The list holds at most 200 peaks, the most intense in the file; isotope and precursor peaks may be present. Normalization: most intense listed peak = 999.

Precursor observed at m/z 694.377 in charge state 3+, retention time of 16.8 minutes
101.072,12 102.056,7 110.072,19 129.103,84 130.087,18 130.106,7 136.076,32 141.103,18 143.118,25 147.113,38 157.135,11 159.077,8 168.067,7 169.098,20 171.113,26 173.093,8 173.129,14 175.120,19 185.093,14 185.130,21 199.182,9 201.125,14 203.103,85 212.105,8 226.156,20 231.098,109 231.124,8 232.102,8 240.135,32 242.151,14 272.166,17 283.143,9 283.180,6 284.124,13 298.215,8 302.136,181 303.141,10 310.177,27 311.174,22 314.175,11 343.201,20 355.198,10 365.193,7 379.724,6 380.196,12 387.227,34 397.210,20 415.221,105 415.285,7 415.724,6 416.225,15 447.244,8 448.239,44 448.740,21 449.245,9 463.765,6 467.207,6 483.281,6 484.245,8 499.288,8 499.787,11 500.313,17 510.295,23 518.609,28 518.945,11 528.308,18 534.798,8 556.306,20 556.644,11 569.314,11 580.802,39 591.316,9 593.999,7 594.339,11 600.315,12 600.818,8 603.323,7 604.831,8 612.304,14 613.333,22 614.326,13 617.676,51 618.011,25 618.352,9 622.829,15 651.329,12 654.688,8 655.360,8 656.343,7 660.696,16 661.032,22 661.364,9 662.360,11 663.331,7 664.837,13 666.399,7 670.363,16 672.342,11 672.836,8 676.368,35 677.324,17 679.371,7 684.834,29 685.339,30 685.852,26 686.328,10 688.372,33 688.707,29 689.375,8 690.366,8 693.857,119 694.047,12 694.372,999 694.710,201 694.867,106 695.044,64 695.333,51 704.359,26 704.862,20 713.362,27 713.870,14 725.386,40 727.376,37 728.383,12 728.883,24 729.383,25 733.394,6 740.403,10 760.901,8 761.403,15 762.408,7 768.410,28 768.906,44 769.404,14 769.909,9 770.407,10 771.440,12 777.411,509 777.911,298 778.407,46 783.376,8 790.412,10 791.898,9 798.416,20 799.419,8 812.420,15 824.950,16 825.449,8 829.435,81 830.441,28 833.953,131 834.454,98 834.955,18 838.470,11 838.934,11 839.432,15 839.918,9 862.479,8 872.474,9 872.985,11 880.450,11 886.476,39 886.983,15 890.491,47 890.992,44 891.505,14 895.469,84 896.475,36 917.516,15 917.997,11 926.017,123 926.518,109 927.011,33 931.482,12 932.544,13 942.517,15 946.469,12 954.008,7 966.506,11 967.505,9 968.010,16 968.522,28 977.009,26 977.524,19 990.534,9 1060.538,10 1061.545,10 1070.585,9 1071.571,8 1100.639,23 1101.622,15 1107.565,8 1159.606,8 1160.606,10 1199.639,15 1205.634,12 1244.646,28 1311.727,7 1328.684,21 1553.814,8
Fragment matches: precursor+++ 694.372; y12++ 777.411; y12++ isotope 777.911; precursor+++ isotope 694.710; b3 302.136; y13++ 833.953; y15++ 926.017; b2 231.098; y15++ isotope 926.518; b4 415.221; y13++ isotope 834.454; a2 203.103; y1-H2O 129.103; y6 829.435; precursor+++ 2nd isotope 695.044; y15+++ 617.676; y14++ 890.491; y12++ 2nd isotope 778.407; y12-NH3++ 768.906; y14++ isotope 890.992; int. PKEEQI 725.386; b15++ 886.476; y1 147.113; a4 387.227; y15++ 2nd isotope 927.011; precursor-H2O+++ 688.372; imm. Y 136.076; precursor-H2O+++ isotope 688.707; y12-H2O++ 768.410; y6 isotope 830.441; y2 310.177; y15+++ isotope 618.011; y11++ isotope 729.383; y11++ 728.883; b5-H2O 510.295; y16+++ isotope 661.032; int. AL 185.130; int. PK 226.156; b4-H2O 397.210; imm. H 110.072; y1-NH3 130.087; b5 528.308; y13++ 2nd isotope 834.955; a5 500.313; y16+++ 660.696; b16++ 968.010; y13-H2O++ 824.950; b4 isotope 416.225; b15++ isotope 886.983; y7 942.517; y12-NH3++ isotope 769.404; int. PKEEQ 612.304; int. QI 242.151; b3-H2O 284.124; y10++ 664.837; y9++ 600.315; imm. Q 101.072; y14+++ isotope 594.339; int. AL-CO 157.135; int. EAL 314.175; y12-NH3++ 3rd isotope 770.407; int. PKE 355.198; b3 isotope 303.141; y16++ 990.534; y12-NH3++ 2nd isotope 769.909; y8 1070.585; y16+++ 2nd isotope 661.364; y9-H2O++ 591.316; y3 447.244; y13-H2O++ isotope 825.449; y9++ isotope 600.818; int. PKEE 484.245; y12 1553.814; b2 isotope 232.102; int. ALL 298.215; y14+++ 593.999; imm. E 102.056; y1-H2O isotope 130.106
Plausible peptides:
- TEALLPKEEQIPREHYK	99%
PTMs: none
Calculated mass: 2080.0953 Da
Matched intensity: 69%
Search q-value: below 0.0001
Order not shown by the fragments: P12-E14

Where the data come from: The study's record names Nitratidesulfovibrio vulgaris str. Hildenborough and Methanococcus maripaludis S2. Experimental condition: material: whole cells; medium: CCMA medium, anaerobic, 37 °C; time: stationary phase. The protease here was trypsin. Peptides were fragmented with HCD and the spectra were recorded on Orbitrap Exploris 480.